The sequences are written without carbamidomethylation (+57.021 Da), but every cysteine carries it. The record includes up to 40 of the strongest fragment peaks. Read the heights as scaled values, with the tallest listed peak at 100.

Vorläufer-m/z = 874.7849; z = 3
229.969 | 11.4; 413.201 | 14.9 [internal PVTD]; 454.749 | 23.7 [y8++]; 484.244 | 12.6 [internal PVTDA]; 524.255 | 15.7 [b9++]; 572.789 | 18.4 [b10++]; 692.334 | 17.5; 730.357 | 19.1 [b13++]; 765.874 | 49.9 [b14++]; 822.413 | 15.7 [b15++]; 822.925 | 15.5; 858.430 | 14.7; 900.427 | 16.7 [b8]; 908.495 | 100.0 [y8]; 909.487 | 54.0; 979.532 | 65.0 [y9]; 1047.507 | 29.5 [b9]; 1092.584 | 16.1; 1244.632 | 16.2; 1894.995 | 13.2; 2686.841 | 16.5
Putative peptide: KDPHGFFAFPVTDAIAPGYSMIIK - 0.90
Elemental formula: C125H184N28O32S | Error: -0.9 ppm | Bonds covered: 7 of 23 | Protein match: Bromodomain-containing protein 9 (BRD9, Q9H8M2) | Species: Homo sapiens | Precursor neutral mass: 2621.333 Da

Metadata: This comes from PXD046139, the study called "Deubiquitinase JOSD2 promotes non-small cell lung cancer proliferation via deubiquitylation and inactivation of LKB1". Species: Homo sapiens. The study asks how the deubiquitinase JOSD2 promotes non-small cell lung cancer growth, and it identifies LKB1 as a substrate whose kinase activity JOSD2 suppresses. Conditions of this sample: material: cell lysate affinity pull-down. Protein digestion was performed with trypsin. For these measurements the instrument was Q Exactive Plus and fragmentation was done by HCD.